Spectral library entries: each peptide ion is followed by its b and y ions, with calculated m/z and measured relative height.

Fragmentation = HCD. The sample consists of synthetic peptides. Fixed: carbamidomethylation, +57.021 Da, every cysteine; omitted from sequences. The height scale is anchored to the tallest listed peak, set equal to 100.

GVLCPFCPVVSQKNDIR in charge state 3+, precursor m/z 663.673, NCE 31
157.097 18 b2
175.119 8 y1
270.181 29 b3
288.203 62 y2
403.230 2 y3
430.212 5 b4
430.733 2 y7++
480.267 3 y8++
517.273 6 y4
529.801 2 y9++
578.328 24 y10++
645.368 6 y5
658.343 39 y11++
731.877 14 y12++
773.426 7 y6
780.404 100 y13++
851.408 4 b15++
860.458 47 y7
916.961 4 y15++
959.527 18 y8
1058.595 5 y9
1155.648 82 y10
1315.679 15 y11
1462.747 4 y12
1559.800 2 y13

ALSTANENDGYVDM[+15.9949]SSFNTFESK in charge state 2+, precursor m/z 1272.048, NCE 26
185.128 15 b2
234.145 46 y2
363.187 50 y3
444.245 17 b5
510.256 60 y4
611.304 46 y5
687.331 21 b7
725.346 40 y6
872.415 38 y7
916.401 35 b9
959.447 40 y8
1046.479 40 y9
1136.485 25 b11
1179.987 35 y21++
1193.514 35 y10
1235.554 25 b12
1308.541 100 y11
1407.610 46 y12
1627.694 42 y14
1856.764 19 y16

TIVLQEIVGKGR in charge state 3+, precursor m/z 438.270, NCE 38
175.119 14 y1
215.139 54 b2
232.140 16 y2
258.666 8 y5++
314.207 6 b3
315.208 7 y6++
360.235 11 y3
379.730 3 y7++
417.257 91 y4
427.292 1 b4
443.759 6 y8++
500.301 13 y9++
516.325 99 y5
549.835 3 y10++
555.350 2 b5
629.409 73 y6
758.452 100 y7
886.510 59 y8
999.595 11 y9

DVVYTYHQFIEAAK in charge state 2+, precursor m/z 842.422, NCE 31
147.113 24 y1
215.103 100 b2
218.150 23 y2
289.187 25 y3
314.171 56 b3
418.230 17 y4
472.253 15 y8++
477.234 8 b4
531.314 9 y5
553.785 9 y9++
577.269 3 b9++
578.282 6 b5
604.309 15 y10++
633.811 1 b10++
678.382 20 y6
685.841 37 y11++
698.333 2 b11++
735.375 24 y12++
784.909 3 y13++
806.441 23 y7
878.404 7 b7
943.500 38 y8
1006.463 13 b8
1106.563 25 y9
1153.531 23 b9
1207.611 34 y10
1266.615 7 b10
1370.674 32 y11
1395.658 10 b11
1466.695 6 b12
1469.742 7 y12
1537.732 3 b13

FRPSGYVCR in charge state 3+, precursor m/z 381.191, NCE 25
168.078 1 y2++
175.119 12 y1
217.613 14 y3++
273.145 3 b5++
299.144 5 y4++
304.177 10 b2
335.150 91 y2
354.677 4 b6++
419.697 4 y7++
434.218 100 y3
488.262 5 b4
497.748 8 y8++
545.283 70 b5
597.281 12 y4
654.303 6 y5
708.346 48 b6
741.335 4 y6

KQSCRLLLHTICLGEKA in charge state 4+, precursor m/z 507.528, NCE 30
218.150 27 y2
257.161 9 b2
330.666 6 b5++
339.168 12 y6++
379.550 18 b9+++
387.208 6 b6++
395.710 9 y7++
404.214 39 y4
413.233 48 b10+++
446.234 18 y8++
450.927 9 b11+++
500.292 24 b8++
504.271 33 b12+++
517.298 33 y5
541.966 12 b13+++
560.973 27 b14+++
568.821 67 b9++
571.305 9 y10++
590.983 18 y15+++
603.987 18 b15+++
619.345 58 b10++
633.669 39 y16+++
660.325 18 b5
675.887 27 b11++
677.329 100 y6
755.903 21 b12++
790.413 21 y7
812.445 12 b13++
840.955 27 b14++
891.460 12 y8

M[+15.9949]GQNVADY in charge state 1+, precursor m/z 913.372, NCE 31
182.081 5 y1
205.064 13 b2
297.108 3 y2
333.123 56 b3
368.145 5 y3
447.166 68 b4
546.234 100 b5
617.271 19 b6
732.298 14 b7

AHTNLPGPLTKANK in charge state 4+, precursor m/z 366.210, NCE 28
147.113 28 y1
209.103 48 b2
257.829 2 y7+++
261.156 7 y2
309.187 28 y9+++
310.151 15 b3
332.193 13 y3
386.240 55 y7++
414.751 45 y8++
424.194 100 b4
463.277 98 y9++
537.278 17 b5
561.336 31 y5
634.331 2 b6
674.420 18 y6
771.472 21 y7
828.494 35 y8

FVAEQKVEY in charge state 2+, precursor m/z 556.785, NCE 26
182.081 17 y1
247.144 49 b2
311.124 3 y2
318.181 8 b3
433.716 3 y7++
447.224 3 b4
466.248 4 b8++
483.251 2 y8++
538.287 12 y4
575.282 3 b5
666.346 13 y5
703.377 4 b6
795.388 13 y6
802.446 11 b7
866.425 100 y7
931.488 15 b8
965.494 6 y8

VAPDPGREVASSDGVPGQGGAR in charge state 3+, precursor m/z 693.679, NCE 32
171.113 6 b2
175.119 2 y1
321.670 37 y7++
360.199 4 y4
411.709 2 b8++
488.258 3 y5
545.279 10 y6
642.332 100 y7
669.818 1 b14++
741.400 1 y8
798.422 9 y9
822.410 2 b8
848.922 55 y18++
906.435 2 y19++
913.449 3 y10
921.479 1 b9
954.962 11 y20++
990.480 2 y21++
992.516 1 b10
1000.481 2 y11
1087.513 2 y12
1338.628 6 b14
1437.697 2 b15

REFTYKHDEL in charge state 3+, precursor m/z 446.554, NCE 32
132.102 51 y1
286.151 67 b2
433.219 69 b3
481.746 27 b7++
513.230 26 y4
534.267 49 b4
539.259 100 b8++
603.781 43 b9++
641.325 15 y5
697.330 37 b5
804.389 8 y6
825.425 71 b6